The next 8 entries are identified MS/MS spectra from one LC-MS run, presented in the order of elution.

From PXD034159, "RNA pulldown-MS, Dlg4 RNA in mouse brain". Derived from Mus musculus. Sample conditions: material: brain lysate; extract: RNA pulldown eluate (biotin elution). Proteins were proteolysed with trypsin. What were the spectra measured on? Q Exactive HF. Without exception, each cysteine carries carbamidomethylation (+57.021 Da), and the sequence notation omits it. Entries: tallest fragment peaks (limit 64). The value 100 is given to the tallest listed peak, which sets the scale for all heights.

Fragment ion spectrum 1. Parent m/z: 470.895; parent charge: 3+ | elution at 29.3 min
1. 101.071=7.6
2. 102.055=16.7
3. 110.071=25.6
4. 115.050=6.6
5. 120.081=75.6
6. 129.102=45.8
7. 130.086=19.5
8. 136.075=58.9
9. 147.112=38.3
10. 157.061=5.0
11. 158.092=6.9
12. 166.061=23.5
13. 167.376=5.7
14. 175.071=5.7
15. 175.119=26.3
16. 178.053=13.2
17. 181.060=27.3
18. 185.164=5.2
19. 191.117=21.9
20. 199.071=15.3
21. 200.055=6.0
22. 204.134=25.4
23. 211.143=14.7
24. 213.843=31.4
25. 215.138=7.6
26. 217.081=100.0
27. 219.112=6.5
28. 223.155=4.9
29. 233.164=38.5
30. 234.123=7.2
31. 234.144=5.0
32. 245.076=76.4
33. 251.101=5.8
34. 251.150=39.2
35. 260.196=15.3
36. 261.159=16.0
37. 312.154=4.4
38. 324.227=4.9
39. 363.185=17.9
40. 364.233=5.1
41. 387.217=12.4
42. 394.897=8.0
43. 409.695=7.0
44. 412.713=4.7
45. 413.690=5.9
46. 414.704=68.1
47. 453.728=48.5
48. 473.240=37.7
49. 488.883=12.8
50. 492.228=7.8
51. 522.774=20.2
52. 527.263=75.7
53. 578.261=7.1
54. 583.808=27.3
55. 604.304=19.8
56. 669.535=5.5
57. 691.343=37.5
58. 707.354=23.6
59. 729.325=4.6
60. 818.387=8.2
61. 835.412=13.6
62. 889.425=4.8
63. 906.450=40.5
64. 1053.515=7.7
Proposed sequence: DEIFAQSKESEK
Confidence: 99%
Alternative assignments: none
Bond coverage: 8 of 11
Labelled peaks: 147.112 (y1) | 363.185 (y3) | 492.228 (y4) | 707.354 (y6) | 835.412 (y7) | 906.450 (y8) | 453.728 (y8++) | 1053.515 (y9) | 527.263 (y9++) | 583.808 (y10++) | 245.076 (b2) | 129.102 (y1-H2O) | 130.086 (y1-NH3) | 818.387 (y7-NH3) | 409.695 (y7-NH3++) | 889.425 (y8-NH3) | 217.081 (a2) | 191.117 (FA-CO internal) | 219.112 (FA internal) | 233.164 (IF-CO internal) | 261.159 (IF internal) | 101.071 (imm(Q)) | 102.055 (imm(E)) | 120.081 (imm(F))

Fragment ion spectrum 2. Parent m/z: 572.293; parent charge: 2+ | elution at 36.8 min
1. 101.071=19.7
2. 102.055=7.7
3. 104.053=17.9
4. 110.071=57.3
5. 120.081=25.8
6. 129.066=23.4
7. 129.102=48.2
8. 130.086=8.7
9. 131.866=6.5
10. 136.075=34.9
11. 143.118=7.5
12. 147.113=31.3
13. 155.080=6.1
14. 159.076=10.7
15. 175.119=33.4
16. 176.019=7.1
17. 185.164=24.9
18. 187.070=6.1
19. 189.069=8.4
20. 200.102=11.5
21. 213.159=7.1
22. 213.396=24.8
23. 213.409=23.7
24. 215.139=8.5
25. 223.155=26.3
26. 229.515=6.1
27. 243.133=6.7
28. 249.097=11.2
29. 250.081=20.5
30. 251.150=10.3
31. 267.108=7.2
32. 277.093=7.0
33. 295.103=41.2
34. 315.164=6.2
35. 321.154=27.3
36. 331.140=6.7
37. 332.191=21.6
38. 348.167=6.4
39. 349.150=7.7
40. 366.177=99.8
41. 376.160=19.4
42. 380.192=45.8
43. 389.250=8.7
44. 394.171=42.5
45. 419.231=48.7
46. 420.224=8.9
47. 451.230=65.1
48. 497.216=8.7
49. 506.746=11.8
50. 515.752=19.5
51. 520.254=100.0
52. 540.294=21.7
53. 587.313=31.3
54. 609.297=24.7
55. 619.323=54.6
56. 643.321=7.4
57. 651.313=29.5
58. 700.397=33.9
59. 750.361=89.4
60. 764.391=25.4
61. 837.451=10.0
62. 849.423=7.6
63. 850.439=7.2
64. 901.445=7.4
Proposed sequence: LEHIM(+15.99)DLTR
Confidence: 99%
Alternative assignments: none
Bond coverage: 6 of 8
Labelled peaks: 175.119 (y1) | 389.250 (y3) | 651.313 (y5) | 764.391 (y6) | 451.230 (y7++) | 515.752 (y8++) | 243.133 (b2) | 380.192 (b3) | 587.313 (y5-CH4SO) | 700.397 (y6-CH4SO) | 837.451 (y7-CH4SO) | 419.231 (y7-CH4SO++) | 506.746 (y8-H2O++) | 215.139 (a2) | 540.294 (p-CH4SO++) | 102.055 (imm(E)) | 104.053 (imm(M)) | 110.071 (imm(H))

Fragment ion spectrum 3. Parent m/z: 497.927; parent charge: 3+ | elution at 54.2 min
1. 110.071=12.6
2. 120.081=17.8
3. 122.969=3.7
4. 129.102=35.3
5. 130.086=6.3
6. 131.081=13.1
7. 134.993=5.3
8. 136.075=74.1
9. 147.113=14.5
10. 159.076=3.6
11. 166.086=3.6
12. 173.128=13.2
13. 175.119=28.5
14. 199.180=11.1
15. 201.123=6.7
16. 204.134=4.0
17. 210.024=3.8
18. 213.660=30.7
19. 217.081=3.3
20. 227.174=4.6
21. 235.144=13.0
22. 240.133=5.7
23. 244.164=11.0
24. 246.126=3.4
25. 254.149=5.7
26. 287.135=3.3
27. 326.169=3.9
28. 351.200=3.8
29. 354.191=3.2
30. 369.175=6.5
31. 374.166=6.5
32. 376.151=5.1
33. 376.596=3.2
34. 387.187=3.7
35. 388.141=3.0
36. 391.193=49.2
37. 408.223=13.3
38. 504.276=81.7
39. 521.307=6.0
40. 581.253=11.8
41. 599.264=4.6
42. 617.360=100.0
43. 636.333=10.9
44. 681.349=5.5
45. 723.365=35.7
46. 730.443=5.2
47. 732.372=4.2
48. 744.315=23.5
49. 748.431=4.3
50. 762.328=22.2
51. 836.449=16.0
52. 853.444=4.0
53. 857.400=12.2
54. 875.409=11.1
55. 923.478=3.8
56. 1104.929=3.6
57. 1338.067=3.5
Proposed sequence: EKEPDYILLSER
Confidence: 99%
Alternative assignments: none
Bond coverage: 7 of 11
Labelled peaks: 175.119 (y1) | 391.193 (y3) | 504.276 (y4) | 617.360 (y5) | 730.443 (y6) | 387.187 (b3) | 599.264 (b5) | 762.328 (b6) | 875.409 (b7) | 287.135 (y2-NH3) | 374.166 (y3-NH3) | 240.133 (b2-H2O) | 369.175 (b3-H2O) | 581.253 (b5-H2O) | 744.315 (b6-H2O) | 857.400 (b7-H2O) | 173.128 (LS-CO internal) | 199.180 (IL-CO internal) | 201.123 (LS internal) | 217.081 (SE internal) | 227.174 (IL internal) | 376.151 (PDY internal) | 136.075 (imm(Y))

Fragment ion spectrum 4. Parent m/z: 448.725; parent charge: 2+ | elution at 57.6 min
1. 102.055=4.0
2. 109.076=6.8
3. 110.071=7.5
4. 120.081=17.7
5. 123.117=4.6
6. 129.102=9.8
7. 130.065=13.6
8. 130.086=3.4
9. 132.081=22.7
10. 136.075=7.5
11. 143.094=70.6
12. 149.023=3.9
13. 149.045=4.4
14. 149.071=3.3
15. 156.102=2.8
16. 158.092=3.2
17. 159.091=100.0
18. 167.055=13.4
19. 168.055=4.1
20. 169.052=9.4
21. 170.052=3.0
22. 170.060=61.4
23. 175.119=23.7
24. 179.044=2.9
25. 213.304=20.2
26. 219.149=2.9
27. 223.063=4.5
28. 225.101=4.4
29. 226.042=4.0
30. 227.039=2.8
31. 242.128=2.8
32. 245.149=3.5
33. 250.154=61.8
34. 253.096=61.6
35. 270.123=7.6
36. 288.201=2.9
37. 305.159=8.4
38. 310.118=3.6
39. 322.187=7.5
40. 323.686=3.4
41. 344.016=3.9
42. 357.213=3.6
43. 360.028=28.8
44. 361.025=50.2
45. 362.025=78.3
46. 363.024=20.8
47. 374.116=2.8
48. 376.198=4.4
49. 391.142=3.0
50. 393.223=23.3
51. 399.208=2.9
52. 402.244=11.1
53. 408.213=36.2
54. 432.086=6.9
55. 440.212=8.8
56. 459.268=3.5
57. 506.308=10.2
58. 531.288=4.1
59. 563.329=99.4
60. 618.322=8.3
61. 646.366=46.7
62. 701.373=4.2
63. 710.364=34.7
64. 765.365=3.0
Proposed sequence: WM(+15.99)GIAFR
Confidence: 99%
Alternative assignments: none
Bond coverage: 6 of 6
Labelled peaks: 175.119 (y1) | 322.187 (y2) | 393.223 (y3) | 506.308 (y4) | 563.329 (y5) | 710.364 (y6) | 391.142 (b3) | 158.092 (y1-NH3) | 305.159 (y2-NH3) | 376.198 (y3-NH3) | 646.366 (y6-CH4SO) | 270.123 (b2-CH4SO) | 440.212 (p-NH3++) | 120.081 (imm(F)) | 159.091 (imm(W))

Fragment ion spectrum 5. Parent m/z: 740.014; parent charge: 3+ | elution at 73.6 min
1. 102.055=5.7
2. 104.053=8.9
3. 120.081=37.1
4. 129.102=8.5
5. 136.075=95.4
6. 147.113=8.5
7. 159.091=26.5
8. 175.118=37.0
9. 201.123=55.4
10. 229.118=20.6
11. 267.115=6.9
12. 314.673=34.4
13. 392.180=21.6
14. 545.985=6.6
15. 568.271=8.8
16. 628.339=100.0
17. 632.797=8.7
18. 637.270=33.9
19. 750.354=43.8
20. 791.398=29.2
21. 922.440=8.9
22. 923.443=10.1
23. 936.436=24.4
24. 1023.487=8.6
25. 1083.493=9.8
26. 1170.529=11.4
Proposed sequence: KRGDDFETVSFWLSNTCR
Confidence: 90%
Alternative assignments: none
Bond coverage: 6 of 17
Labelled peaks: 175.118 (y1) | 637.270 (y5) | 750.354 (y6) | 936.436 (y7) | 1083.493 (y8) | 1170.529 (y9) | 568.271 (b10++) | 632.797 (b11-H2O++) | 201.123 (TV internal) | 102.055 (imm(E)) | 120.081 (imm(F)) | 159.091 (imm(W))

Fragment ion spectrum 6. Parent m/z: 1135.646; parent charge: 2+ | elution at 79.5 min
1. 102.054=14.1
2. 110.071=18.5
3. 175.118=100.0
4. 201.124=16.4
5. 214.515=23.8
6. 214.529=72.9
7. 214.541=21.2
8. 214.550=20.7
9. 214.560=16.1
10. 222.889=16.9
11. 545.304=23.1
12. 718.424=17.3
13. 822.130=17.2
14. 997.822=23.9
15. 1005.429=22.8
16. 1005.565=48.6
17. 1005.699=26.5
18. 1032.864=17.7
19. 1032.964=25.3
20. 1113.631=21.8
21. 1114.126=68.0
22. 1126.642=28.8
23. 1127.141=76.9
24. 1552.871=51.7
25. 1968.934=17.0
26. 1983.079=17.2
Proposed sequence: LFTTVRPLIQVQLSEEQIR
Confidence: 90%
Alternative assignments: none
Bond coverage: 5 of 18
Labelled peaks: 175.118 (y1) | 545.304 (y4) | 1552.871 (y13) | 1005.565 (y17++) | 718.424 (b6) | 1983.079 (b17) | 1126.642 (p-H2O++) | 1127.141 (p-NH3++) | 201.124 (TV internal) | 102.054 (imm(E))

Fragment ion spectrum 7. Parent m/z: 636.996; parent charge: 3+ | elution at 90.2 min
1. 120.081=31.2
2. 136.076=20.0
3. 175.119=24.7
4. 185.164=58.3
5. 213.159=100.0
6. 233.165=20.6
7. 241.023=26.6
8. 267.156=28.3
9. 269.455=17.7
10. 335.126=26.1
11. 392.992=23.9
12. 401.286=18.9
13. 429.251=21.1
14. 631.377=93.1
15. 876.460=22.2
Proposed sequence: IVVSFLDDGSNMTELIR
Confidence: 90%
Alternative assignments: none
Bond coverage: 5 of 16
Labelled peaks: 175.119 (y1) | 401.286 (y3) | 631.377 (y5) | 876.460 (y7) | 213.159 (b2) | 185.164 (a2) | 120.081 (imm(F))

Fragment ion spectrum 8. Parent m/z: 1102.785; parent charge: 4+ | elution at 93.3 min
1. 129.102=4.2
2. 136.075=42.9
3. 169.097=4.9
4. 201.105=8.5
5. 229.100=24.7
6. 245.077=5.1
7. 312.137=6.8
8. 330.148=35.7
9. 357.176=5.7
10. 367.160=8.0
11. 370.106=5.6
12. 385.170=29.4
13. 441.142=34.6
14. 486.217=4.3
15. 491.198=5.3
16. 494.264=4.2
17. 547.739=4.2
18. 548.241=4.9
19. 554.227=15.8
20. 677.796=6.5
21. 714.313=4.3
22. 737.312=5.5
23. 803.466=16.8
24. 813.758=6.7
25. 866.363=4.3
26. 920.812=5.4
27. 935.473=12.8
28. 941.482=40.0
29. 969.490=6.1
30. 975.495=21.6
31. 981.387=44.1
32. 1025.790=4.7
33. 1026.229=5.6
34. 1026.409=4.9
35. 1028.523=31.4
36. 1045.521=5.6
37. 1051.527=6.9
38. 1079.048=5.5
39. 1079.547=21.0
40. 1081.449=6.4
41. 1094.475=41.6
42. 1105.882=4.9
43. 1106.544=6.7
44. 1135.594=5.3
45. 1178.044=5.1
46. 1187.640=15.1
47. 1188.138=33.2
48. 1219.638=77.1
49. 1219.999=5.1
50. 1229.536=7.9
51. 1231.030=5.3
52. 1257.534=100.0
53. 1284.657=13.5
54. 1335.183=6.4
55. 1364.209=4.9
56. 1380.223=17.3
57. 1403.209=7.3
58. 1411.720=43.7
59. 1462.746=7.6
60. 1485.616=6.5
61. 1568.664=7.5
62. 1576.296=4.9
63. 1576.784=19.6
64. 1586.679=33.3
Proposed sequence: RSDSYQEDIYPMTPGTEPALTPDEWLGGINRDPVLM(+15.99)SLK
Confidence: 90%
Alternative assignments: none
Bond coverage: 14 of 38
Labelled peaks: 494.264 (y4) | 803.466 (y7) | 1028.523 (y18++) | 1079.048 (y19++) | 1135.594 (y20++) | 1219.638 (y22++) | 1411.720 (y26++) | 941.482 (y26+++) | 1576.296 (y29++) | 737.312 (b6) | 866.363 (b7) | 981.387 (b8) | 491.198 (b8++) | 1094.475 (b9) | 547.739 (b9++) | 1257.534 (b10) | 677.796 (b11++) | 1485.616 (b12) | 1586.679 (b13) | 129.102 (y1-H2O) | 1187.640 (y22-CH4SO++) | 1403.209 (y26-NH3++) | 1568.664 (b13-H2O) | 1229.536 (a10) | 169.097 (PA internal) | 201.105 (PM-CO internal) | 229.100 (PM internal) | 245.077 (ED internal) | 312.137 (PMT-H2O internal) | 330.148 (PMT internal) | 357.176 (TPGT internal) | 385.170 (PGTE internal) | 486.217 (QEDI internal) | 136.075 (imm(Y)) | 548.241 (b9++ 13C) | 1188.138 (y22-CH4SO++ 13C)